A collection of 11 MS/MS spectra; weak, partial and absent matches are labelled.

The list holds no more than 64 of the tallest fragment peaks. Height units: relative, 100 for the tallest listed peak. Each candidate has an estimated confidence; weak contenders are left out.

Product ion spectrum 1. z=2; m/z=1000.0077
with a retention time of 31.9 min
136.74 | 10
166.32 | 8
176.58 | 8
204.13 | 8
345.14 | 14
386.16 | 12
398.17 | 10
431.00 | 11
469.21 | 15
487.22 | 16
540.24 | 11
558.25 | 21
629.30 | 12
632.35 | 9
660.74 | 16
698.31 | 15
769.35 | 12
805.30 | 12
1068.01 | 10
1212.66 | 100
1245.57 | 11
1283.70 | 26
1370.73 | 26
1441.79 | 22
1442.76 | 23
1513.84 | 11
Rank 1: unknown

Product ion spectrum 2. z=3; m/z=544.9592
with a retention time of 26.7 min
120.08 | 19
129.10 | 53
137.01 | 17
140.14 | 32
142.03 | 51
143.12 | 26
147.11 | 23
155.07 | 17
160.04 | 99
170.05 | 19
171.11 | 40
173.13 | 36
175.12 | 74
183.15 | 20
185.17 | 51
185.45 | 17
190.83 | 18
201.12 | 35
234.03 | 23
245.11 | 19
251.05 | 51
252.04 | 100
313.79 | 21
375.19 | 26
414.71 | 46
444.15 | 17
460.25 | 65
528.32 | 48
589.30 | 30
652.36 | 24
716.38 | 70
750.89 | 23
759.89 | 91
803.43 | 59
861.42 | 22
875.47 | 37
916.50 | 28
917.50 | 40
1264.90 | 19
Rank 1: ISGAGSDKITIEGVER as its M+1 isotope, probability 99%
Bonds covered: 8 of 15
Peaks accounted for:
- a2, 173.13
- y1, 175.12
- b2, 201.12
- y4, 460.25
- y5, 589.30
- y12++, 652.36
- y14++, 716.38
- y15-H2O++, 750.89
- y15++, 759.89
- y7, 803.43
- y8, 916.50
- y8 iso1, 917.50

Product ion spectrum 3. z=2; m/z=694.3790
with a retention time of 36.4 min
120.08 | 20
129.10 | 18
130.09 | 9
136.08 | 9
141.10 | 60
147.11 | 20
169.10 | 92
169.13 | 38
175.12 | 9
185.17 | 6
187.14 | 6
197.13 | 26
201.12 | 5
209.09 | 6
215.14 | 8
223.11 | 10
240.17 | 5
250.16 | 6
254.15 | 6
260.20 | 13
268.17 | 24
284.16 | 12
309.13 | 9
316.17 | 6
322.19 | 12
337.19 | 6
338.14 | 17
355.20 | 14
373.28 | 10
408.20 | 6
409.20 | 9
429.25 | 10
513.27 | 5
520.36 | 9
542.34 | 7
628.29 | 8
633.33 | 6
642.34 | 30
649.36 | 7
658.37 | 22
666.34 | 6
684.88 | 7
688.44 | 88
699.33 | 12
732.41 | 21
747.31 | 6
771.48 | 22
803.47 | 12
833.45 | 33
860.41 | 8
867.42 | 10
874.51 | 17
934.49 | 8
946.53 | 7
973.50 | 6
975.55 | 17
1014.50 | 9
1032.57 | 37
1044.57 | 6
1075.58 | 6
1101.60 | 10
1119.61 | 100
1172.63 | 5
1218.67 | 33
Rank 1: APVSGTADPAFLLK as its M+1 isotope, probability 90%
Bonds covered: 12 of 13
Peaks accounted for:
- imm(F), 120.08
- y1-H2O, 129.10
- y1-NH3, 130.09
- a2, 141.10
- y1, 147.11
- b2, 169.10
- internal PV-CO, 169.13
- internal PV, 197.13
- a3, 240.17
- b3-H2O, 250.16
- y2, 260.20
- b3, 268.17
- internal PVS, 284.16
- internal PAF, 316.17
- b4-H2O, 337.19
- b4, 355.20
- y3, 373.28
- internal PAFL, 429.25
- y4, 520.36
- internal PAFLL, 542.34
- y13-H2O++, 649.36
- y13++, 658.37
- precursor-H2O++, 684.88
- y6, 688.44
- b8, 699.33
- y7, 803.47
- b10, 867.42
- y8, 874.51
- y9, 975.55
- b11, 1014.50
- y10, 1032.57
- y11-H2O, 1101.60
- y11, 1119.61
- y12, 1218.67

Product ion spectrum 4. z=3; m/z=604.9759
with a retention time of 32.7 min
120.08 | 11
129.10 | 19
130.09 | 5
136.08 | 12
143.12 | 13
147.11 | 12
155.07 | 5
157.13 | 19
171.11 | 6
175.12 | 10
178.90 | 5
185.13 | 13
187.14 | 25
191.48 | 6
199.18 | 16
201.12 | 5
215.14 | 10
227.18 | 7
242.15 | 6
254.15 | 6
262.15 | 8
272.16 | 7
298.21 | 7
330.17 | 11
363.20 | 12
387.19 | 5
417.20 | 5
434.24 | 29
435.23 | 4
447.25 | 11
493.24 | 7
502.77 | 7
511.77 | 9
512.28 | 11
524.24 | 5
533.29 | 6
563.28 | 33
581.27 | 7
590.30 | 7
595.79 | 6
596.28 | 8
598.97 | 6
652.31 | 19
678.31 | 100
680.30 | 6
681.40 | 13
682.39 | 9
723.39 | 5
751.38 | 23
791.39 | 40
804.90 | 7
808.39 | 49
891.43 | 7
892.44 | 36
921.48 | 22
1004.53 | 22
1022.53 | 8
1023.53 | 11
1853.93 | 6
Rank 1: TDIH[+57.0215]GAVGITLDEATSR, probability 55% or [+57.0215]-TDIHGAVGITLDEATSR, probability 10% or TD[+57.0215]IHGAVGITLDEATSR, probability 5%
Peaks accounted for under the best match:
- internal AV-CO, 143.12
- internal AV, 171.11
- y1, 175.12
- internal IT-CO, 187.14
- internal IT, 215.14
- internal GIT-H2O, 254.15
- y2, 262.15
- internal GIT, 272.16
- b3, 330.17
- y3, 363.20
- y7-H2O++, 387.19
- y4, 434.24
- b10-H2O++, 502.77
- b10++, 511.77
- b10++ iso1, 512.28
- b4, 524.24
- y5, 563.28
- b5, 581.27
- precursor-H2O+++, 598.97
- b6, 652.31
- y6, 678.31
- b7, 751.38
- y7, 791.39
- b8, 808.39
- y8, 892.44
- b9, 921.48
- b10-H2O, 1004.53
- b10, 1022.53

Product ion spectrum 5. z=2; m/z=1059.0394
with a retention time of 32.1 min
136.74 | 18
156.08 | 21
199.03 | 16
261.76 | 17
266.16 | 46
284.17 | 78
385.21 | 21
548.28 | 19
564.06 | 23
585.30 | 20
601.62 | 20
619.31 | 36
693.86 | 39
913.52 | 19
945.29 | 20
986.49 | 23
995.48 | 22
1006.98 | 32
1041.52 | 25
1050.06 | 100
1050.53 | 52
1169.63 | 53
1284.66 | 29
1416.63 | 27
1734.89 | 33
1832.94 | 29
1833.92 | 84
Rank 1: AAIEYAITN[+0.9840]DRDSVTLVHK, probability 90%
Bonds covered: 7 of 18
Peaks accounted for:
- y2-H2O, 266.16
- y2, 284.17
- b4, 385.21
- b5, 548.28
- b6, 619.31
- precursor-H2O++, 1050.06
- precursor-NH3++, 1050.53
- y10, 1169.63
- y11, 1284.66
- b16, 1734.89
- b17, 1833.92

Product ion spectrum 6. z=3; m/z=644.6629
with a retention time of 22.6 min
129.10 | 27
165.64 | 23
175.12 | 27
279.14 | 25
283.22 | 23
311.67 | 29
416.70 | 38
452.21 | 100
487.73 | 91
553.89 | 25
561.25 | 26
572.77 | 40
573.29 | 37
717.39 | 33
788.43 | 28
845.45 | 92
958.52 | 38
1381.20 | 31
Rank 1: [+57.0215]-AGTHDVHGAALGAAEVAATR, probability 25% or AGTHDVH[+57.0215]GAALGAAEVAATR, probability 5% or AGTH[+57.0215]DVHGAALGAAEVAATR, probability 5%
Peaks accounted for under the best match:
- y1, 175.12
- b8++, 416.70
- b9++, 452.21
- b10++, 487.73
- b12++, 572.77
- y7, 717.39
- y8, 788.43
- y9, 845.45
- y10, 958.52

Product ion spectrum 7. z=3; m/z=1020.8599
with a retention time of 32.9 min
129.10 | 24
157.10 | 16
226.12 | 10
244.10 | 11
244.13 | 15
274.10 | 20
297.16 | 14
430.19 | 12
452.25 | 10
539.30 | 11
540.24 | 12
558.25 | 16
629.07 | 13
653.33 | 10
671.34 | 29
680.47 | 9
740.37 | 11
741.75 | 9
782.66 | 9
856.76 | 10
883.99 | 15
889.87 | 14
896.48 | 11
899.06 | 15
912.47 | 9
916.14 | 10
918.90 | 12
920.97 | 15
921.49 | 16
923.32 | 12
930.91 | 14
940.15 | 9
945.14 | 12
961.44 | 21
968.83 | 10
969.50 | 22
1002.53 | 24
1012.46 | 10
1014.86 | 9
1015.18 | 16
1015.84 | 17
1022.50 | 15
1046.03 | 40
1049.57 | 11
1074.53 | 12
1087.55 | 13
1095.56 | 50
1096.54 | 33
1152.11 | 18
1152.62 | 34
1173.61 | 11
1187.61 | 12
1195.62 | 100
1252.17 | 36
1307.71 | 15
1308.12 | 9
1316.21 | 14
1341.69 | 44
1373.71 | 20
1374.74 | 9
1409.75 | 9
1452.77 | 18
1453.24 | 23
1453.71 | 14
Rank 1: GVSADQISIVSYGKEK[+57.0215]PAVLGHDEAAYAK, probability 30% or GVSADQISIVSYGK[+57.0215]EKPAVLGHDEAAYAK, probability 30% or GVSADQISIVSYGKE[+57.0215]KPAVLGHDEAAYAK, probability 10%
Peaks accounted for under the best match:
- a2, 129.10
- b2, 157.10
- b3-H2O, 226.12
- internal DQ, 244.10
- b3, 244.13
- internal SAD, 274.10
- b4-H2O, 297.16
- b5, 430.19
- y4, 452.25
- b6-H2O, 540.24
- b6, 558.25
- b7-H2O, 653.33
- b7, 671.34
- b8-H2O, 740.37
- y17-NH3++, 912.47
- y9, 961.44
- y27+++, 968.83
- y18++, 1002.53
- precursor-H2O+++, 1014.86
- precursor-NH3+++, 1015.18
- y19++, 1046.03
- y10, 1074.53
- y20++, 1095.56
- y21++, 1152.11
- y21++ iso1, 1152.62
- y11, 1173.61
- y22++, 1195.62
- y23++, 1252.17
- y24++, 1316.21
- y13, 1341.69
- y25++, 1373.71
- y27++, 1452.77

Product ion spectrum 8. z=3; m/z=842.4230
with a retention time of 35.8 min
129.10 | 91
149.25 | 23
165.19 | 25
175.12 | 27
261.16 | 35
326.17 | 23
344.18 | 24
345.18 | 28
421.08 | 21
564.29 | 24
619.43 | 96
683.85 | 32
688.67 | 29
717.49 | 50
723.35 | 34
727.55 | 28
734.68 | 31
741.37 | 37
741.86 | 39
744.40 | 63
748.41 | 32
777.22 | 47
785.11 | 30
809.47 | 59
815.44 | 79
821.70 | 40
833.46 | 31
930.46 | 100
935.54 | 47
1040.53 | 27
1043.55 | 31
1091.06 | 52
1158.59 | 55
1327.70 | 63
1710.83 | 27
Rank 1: TDKTSLSYKDAGVDIDAGNALVDR as its M+1 isotope, probability 90%
Bonds covered: 7 of 23
Peaks accounted for:
- y1, 175.12
- b3, 345.18
- b13++, 683.85
- b14++, 741.37
- y15-H2O++, 741.86
- y7, 744.40
- y8, 815.44
- y9, 930.46
- y10, 1043.55
- y11, 1158.59

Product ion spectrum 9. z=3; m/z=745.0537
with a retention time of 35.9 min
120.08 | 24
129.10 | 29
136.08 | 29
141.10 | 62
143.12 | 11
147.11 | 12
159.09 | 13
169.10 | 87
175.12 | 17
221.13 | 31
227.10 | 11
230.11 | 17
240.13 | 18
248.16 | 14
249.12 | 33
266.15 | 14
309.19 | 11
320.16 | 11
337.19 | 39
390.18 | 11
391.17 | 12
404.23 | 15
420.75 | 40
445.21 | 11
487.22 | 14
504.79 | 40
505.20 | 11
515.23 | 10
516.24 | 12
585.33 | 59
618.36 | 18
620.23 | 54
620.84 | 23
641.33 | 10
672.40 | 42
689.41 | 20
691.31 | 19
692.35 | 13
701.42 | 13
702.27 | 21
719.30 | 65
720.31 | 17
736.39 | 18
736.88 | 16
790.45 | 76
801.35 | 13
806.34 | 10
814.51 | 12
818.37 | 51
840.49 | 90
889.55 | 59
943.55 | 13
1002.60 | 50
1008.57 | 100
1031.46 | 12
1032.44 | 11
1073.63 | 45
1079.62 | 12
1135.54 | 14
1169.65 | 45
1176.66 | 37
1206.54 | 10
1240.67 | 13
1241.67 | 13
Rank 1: [+57.0215]-FGQDDVVAPAPAPAPAPVVETK, probability 65%
Peaks accounted for:
- imm(F), 120.08
- y1-H2O, 129.10
- y1, 147.11
- internal APA, 240.13
- y2, 248.16
- internal PAP, 266.15
- internal APAP, 337.19
- b3, 390.18
- y8++, 420.75
- y10++, 504.79
- b4, 505.20
- b5, 620.23
- y6, 672.40
- a6, 691.31
- b6-NH3, 702.27
- b6, 719.30
- b7-NH3, 801.35
- b7, 818.37
- y8, 840.49
- y10, 1008.57
- y11, 1079.62
- y12, 1176.66

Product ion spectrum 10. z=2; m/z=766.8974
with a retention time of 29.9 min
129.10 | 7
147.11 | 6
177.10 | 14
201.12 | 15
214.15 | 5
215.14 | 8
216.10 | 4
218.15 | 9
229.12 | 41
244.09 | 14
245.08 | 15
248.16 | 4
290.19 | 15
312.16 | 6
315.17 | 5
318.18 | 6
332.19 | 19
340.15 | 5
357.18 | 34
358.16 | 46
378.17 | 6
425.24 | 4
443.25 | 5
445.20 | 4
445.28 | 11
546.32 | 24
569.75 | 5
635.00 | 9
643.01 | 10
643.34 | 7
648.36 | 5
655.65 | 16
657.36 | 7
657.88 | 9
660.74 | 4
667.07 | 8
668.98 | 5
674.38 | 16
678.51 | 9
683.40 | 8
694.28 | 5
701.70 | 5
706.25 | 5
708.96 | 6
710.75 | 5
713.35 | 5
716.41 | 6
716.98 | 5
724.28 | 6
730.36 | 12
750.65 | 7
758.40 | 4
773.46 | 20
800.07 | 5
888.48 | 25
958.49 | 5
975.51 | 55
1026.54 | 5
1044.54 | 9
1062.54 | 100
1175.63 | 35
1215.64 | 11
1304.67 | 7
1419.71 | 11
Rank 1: IDQ[+0.9840]LSSDVQTLNAK, probability 90% or IDQLSSDVQTLNAK as its M+1 isotope, probability 5%
Bonds covered: 13 of 13
Peaks accounted for under the best match:
- y1-H2O, 129.10
- y1, 147.11
- a2, 201.12
- internal TL, 215.14
- y2, 218.15
- b2, 229.12
- internal DQ[+0.9840], 245.08
- y3-NH3, 315.17
- y3, 332.19
- b3-H2O, 340.15
- b3, 358.16
- y4, 445.28
- y5, 546.32
- y6-NH3, 657.36
- y6, 674.38
- y7, 773.46
- y8, 888.48
- y9-NH3, 958.49
- y9, 975.51
- y10-H2O, 1044.54
- y10, 1062.54
- y11, 1175.63
- y12, 1304.67
- y13, 1419.71

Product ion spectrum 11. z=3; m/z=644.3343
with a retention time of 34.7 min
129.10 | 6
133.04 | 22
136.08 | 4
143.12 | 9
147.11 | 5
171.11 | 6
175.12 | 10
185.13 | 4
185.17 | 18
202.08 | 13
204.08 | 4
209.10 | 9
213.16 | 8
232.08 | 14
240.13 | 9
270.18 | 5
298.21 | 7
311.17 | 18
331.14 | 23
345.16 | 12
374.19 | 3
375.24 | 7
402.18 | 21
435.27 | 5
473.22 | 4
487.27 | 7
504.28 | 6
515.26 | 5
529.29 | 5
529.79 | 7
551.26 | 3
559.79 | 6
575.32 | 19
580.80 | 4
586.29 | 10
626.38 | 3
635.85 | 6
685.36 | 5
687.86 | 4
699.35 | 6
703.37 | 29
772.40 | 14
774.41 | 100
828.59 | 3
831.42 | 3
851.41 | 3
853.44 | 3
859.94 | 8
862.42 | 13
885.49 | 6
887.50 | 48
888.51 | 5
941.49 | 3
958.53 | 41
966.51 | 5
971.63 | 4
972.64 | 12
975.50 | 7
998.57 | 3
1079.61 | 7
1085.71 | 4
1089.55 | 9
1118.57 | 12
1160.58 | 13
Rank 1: VLGASETIANIYTTQH[+57.0215]R, probability 70%
Peaks accounted for:
- imm(Y), 136.08
- y1, 175.12
- a2, 185.17
- b2, 213.16
- b3, 270.18
- y9++, 580.80
- y11++, 687.86
- y5, 699.35
- y14++, 831.42
- y15-NH3++, 851.41
- y15++, 859.94
- y6, 862.42
- y7, 975.50
- y8, 1089.55
- y9, 1160.58

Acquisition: For digestion, trypsin was used. MS/MS on LTQ Orbitrap Elite, fragmentation by HCD.